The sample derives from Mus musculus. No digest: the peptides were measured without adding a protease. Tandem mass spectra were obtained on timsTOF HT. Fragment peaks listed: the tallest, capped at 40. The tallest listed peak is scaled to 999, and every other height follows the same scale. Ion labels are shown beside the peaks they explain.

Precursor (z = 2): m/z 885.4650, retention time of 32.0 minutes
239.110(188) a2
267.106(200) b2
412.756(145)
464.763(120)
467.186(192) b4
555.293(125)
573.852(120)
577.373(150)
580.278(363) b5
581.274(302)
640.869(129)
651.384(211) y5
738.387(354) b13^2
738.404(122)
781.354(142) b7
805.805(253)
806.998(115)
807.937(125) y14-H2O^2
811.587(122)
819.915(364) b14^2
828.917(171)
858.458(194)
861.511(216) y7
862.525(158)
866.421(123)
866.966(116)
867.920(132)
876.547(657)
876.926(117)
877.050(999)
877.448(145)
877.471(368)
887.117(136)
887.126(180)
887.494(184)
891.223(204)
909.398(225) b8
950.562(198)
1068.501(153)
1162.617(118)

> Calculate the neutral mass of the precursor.
Multiplying (m/z − 1.00728) by 2 gives a neutral mass of 1768.915 Da.

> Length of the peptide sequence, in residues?
15 residues in total.

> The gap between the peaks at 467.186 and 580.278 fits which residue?
The gap is 113.092, which matches leucine or isoleucine (L/I), residue mass 113.084.

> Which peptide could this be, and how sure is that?
1. HEAEISNQPLSRLYL - 0.99